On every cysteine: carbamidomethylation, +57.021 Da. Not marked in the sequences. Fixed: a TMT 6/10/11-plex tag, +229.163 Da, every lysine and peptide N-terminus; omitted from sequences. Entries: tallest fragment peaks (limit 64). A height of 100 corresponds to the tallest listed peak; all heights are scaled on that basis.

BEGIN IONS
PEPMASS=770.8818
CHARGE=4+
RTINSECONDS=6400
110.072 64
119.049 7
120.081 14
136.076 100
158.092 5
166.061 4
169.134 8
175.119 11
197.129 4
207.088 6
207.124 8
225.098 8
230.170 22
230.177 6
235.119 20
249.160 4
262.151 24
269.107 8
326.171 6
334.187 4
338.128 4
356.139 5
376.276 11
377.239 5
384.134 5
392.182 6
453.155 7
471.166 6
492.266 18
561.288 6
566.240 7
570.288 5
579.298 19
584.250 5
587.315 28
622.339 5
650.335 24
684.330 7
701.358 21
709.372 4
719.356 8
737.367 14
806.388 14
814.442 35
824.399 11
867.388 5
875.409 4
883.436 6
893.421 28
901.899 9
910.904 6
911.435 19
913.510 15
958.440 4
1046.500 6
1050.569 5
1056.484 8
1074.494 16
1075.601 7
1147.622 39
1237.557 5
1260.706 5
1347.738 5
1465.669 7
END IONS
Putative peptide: FDSASSSYYLDMHSLPHVINPVESR, probability 0.99
Modified residues: only the fixed ones
Molecular formula: C134[13C]4H207N34[15N]O43S
Calculated monoisotopic mass: 3079.4912 Da
Error: +2.2 ppm
Intensity explained: 92%
Species: Homo sapiens
Observed mass: 3079.498 Da
Peak identities: 110.07: immonium H, 120.08: immonium F, 136.08: immonium Y, 158.09: y(1)-NH3, 169.13: internal PV-CO, 175.12: y(1), 197.13: internal PV, 207.09: internal HS-H2O, 207.12: internal PH-CO, 225.10: internal HS, 230.17: intact tag, 235.12: internal PH, 262.15: y(2), 269.11: internal MH, 326.17: internal PVE, 334.19: internal PHV, 338.13: internal MHS-H2O, 356.14: internal MHS, 377.24: b(1), 384.13: internal DMH, 392.18: internal YLD, 471.17: internal DMHS, 492.27: b(2), 561.29: b(3)-H2O, 570.29: y(5)-NH3, 579.30: b(3), 587.32: y(5), 622.34: y(11)-NH3(2+), 650.34: b(4), 684.33: y(6)-NH3, 701.36: y(6), 709.37: a(5), 719.36: b(5)-H2O, 737.37: b(5), 806.39: b(6)-H2O, 814.44: y(7), 824.40: b(6), 867.39: b(13)(2+), 883.44: a(7), 893.42: b(7)-H2O, 901.90: b(14)-H2O(2+), 910.90: b(14)(2+), 911.44: b(7), 913.51: y(8), 958.44: b(15)-H2O(2+), 1046.50: a(8), 1050.57: y(9), 1056.48: b(8)-H2O, 1074.49: b(8), 1147.62: y(10), 1237.56: b(9), 1260.71: y(11), 1347.74: y(12), 1465.67: b(11)

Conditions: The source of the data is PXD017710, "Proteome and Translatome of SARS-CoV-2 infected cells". Taxonomy: Homo sapiens. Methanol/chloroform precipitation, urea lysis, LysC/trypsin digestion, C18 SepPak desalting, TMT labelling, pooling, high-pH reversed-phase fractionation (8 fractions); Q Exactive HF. Conditions of this sample: run type: fraction series; material: cells; fraction: 7. Peptides were generated by digestion with trypsin. Instrument: Q Exactive HF; fragmentation: HCD.